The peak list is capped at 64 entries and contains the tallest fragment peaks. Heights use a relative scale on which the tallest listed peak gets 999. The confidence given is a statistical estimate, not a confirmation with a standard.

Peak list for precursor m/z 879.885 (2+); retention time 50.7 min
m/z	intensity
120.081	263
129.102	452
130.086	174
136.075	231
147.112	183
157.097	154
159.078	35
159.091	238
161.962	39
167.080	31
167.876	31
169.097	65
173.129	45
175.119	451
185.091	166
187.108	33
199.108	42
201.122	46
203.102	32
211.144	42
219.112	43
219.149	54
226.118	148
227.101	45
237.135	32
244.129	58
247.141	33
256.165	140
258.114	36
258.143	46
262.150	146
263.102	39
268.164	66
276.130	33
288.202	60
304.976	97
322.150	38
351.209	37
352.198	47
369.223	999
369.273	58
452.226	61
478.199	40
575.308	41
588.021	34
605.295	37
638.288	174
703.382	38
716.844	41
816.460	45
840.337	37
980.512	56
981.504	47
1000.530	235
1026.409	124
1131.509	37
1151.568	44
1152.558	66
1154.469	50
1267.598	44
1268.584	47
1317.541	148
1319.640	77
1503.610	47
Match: GVVWYQGESN[Deamidated]ADYNR (very strong, 98%)
Mods: deamidation on N10
Bond coverage: 8 of 14
Protein: Sialate O-acetylesterase (Siae, P70665)
Taxon: Mus musculus
Peak assignments:
a2: 129.102
imm. Y: 136.075
b2: 157.097
imm. W: 159.091
y1: 175.119
b3: 256.165
y3: 452.226
y5: 638.288
y9: 1026.409
y10: 1154.469
y11: 1317.541
y12: 1503.610

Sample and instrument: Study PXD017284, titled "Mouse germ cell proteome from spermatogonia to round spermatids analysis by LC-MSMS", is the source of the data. The sample originates from Mus musculus. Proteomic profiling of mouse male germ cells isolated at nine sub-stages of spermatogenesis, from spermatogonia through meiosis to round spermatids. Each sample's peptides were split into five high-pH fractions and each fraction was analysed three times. The sample: material: male germ cells; fraction: fraction 1. Cleaved with trypsin. Mass spectrometer: Q Exactive HF. Fragmentation method: HCD.